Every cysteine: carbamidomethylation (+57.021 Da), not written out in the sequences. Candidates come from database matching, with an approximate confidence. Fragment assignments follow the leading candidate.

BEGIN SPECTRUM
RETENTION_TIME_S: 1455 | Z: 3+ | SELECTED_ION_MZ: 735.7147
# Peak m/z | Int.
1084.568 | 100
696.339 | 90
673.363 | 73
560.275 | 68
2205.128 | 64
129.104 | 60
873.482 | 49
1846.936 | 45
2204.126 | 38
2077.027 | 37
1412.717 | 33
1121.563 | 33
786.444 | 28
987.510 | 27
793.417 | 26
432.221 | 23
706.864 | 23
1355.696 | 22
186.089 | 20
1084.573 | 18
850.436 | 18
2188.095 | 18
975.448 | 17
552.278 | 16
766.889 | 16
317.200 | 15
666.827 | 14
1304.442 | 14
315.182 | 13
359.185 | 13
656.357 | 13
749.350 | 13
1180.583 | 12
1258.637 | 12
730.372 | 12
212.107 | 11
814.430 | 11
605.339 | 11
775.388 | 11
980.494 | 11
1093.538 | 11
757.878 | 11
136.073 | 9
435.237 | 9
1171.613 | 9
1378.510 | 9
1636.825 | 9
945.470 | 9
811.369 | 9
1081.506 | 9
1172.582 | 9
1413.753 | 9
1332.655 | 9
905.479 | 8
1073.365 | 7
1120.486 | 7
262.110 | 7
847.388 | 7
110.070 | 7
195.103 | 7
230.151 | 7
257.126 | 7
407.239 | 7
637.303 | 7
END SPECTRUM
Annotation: y4 = 432.221, y5 +Q = 560.275, y6 +L = 673.363, y7 +L = 786.444, y8 +S = 873.482, y9 +N = 987.510, y10 +P = 1084.573, y11 +S = 1171.613, y12 +S = 1258.637, y13 +P = 1355.696, y14 +G = 1412.717, y14++ = 706.864, y15++ +H = 775.388, y16 +S = 1636.825, y18 +PI = 1846.936, y20 +TE = 2077.027, b2 +KT = 230.151, b6 = 656.357, b7 +H = 793.417, b8 +G = 850.436, b11 +PSS = 1121.563, b13 +PN = 1332.655, b13++ = 666.827, b15++ +SL = 766.889, b19++ = 980.494, b11-H2O++ = 552.278, b15-H2O++ = 757.878, b16-H2O++ = 814.430, precursor = 2205.128, int PISH = 435.237, H immonium = 110.070
Top hit: KTEPISHGPSSPNSLLQDAAR (0.99)
Molecular formula: C93H153N29O33
Calculated monoisotopic mass: 2204.1186 Da
Explained intensity: 56%
Source protein: Ubiquitin carboxyl-terminal hydrolase (E5676_scaffold1017G00590, A0A5A7TC70)
Position in protein: 242-262
Organism: Cucumis melo
Precursor neutral mass: 2204.122 Da
Order not fixed by the main ion series: P4-I5, D18-A19, A20-R21

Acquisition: Species of origin: Cucumis melo var. momordica. Recorded for this sample: material: phloem sap extracellular vesicles. Cleaved with trypsin. These spectra were measured on TripleTOF 5600.